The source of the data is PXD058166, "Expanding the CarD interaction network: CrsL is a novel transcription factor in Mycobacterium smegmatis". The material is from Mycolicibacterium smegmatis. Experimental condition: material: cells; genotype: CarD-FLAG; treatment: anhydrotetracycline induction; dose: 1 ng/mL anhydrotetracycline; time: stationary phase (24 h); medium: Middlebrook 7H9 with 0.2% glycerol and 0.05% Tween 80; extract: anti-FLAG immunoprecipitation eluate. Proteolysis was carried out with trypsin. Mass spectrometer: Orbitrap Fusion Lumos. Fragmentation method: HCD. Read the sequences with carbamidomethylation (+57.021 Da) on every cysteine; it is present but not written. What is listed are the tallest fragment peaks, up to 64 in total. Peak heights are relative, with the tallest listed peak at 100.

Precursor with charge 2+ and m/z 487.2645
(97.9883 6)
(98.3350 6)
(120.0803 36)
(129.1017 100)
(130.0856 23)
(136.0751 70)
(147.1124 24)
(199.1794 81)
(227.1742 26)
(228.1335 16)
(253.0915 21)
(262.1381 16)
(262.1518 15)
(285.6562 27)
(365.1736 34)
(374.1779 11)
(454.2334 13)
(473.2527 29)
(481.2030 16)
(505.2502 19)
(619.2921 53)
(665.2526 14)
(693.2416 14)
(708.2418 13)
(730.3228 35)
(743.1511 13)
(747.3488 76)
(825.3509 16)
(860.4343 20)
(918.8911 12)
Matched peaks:
ion	m/z
y2 +SR	262.1518
y4 +GW	505.2502
y5 +N	619.2921
y6 +Q	747.3488
y6^2+	374.1779
y7 +L	860.4343
b2 +IL	227.1742
y6-NH3	730.3228
y6-H2O^2+	365.1736
a2	199.1794
Sequences that fit:
#1 ILQNGWSR - very strong, 99%
Precursor error: +0.3 ppm
Source protein: Xanthine/uracil permease (MSMEI_1255, I7G3I6)
Residues: 581-588
Neutral mass: 972.514 Da
Residues the ladder does not order: G5-W6, S7-R8